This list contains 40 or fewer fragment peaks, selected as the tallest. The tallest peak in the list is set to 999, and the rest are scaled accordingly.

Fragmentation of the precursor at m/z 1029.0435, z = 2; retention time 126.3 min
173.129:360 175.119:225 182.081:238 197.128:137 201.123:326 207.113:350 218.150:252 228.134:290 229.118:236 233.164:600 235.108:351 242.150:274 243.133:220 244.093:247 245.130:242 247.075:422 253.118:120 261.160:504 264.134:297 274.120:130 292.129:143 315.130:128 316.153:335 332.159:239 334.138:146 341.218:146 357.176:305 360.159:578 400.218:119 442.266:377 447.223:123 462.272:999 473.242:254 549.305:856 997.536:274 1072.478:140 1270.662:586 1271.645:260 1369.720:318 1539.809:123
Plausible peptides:
#1 LFADAGLVC[+57.0215]ITSFISPFAK, 0.99
Formula: C97H149N21O26S
Mass error: +1.0 ppm
Cleavages seen: 9 of 18
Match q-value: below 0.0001
Taxon: Homo sapiens
Stretches of unproven order: L1-F2, A3-D4, G6-L7, C9-I10, T11-I14, P16-F17, A18-K19
Annotated peaks: {"y2-NH3": 201.123, "internal-SF-CO": 207.113, "y2": 218.150, "a2": 233.164, "internal-SF": 235.108, "internal-AGL": 242.150, "internal-DAG": 244.093, "internal-PF": 245.130, "b2": 261.160, "internal-C[+57.0215]I": 274.120, "internal-ADAG": 315.130, "internal-SPF": 332.159, "internal-FAD": 334.138, "internal-AGLV": 341.218, "internal-DAGL": 357.176, "b4": 447.223, "y4": 462.272, "y5": 549.305, "y9": 997.536, "y11": 1270.662, "y12": 1369.720, "y14": 1539.809}

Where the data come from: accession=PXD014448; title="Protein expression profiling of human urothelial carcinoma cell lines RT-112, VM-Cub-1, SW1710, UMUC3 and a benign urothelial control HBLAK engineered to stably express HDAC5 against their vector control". Organism(s): Homo sapiens. Sample conditions: strain: SW1710; material: cultured cells; genotype: empty vector control; health: urothelial carcinoma; medium: DMEM GlutaMAX with 10% fetal calf serum. Proteolysis: trypsin. The measurements used Q Exactive as the mass spectrometer and HCD for fragmentation.